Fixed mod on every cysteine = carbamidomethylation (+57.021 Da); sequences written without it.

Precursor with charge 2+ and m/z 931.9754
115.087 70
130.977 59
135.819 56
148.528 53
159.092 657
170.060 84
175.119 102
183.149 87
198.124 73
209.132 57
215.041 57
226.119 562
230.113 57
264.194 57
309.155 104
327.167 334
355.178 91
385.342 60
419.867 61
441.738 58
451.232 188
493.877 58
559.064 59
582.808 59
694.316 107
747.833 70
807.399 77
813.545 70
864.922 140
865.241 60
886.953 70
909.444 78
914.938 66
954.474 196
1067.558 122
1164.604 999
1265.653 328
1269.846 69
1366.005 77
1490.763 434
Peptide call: VSWPQTPIFIQDFER - 0.99
Mods: none
Molecular formula: C88H127N21O24
Cleavages seen: 9 of 14
Residues whose order the peaks leave open: V1-W3, P4-Q5, Q11-D12, F13-E14
Annotation:
115.087 70 unassigned
130.977 59 unassigned
135.819 56 unassigned
148.528 53 unassigned
159.092 657 W immonium
170.060 84 unassigned
175.119 102 y1
183.149 87 unassigned
198.124 73 internal PQ-28
209.132 57 unassigned
215.041 57 unassigned
226.119 562 internal PQ
230.113 57 internal QT
264.194 57 unassigned
309.155 104 internal PQT-18
327.167 334 internal PQT
355.178 91 b3-18
385.342 60 unassigned
419.867 61 unassigned
441.738 58 unassigned
451.232 188 y3
493.877 58 unassigned
559.064 59 unassigned
582.808 59 y9^2+
694.316 107 y5
747.833 70 unassigned
807.399 77 y6
813.545 70 unassigned
864.922 140 unassigned
865.241 60 unassigned
886.953 70 unassigned
909.444 78 unassigned
914.938 66 unassigned
954.474 196 y7
1067.558 122 y8
1164.604 999 y9
1265.653 328 y10
1269.846 69 unassigned
1366.005 77 unassigned
1490.763 434 y12

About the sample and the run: The proteins had been digested by trypsin. Instrument used: Q Exactive.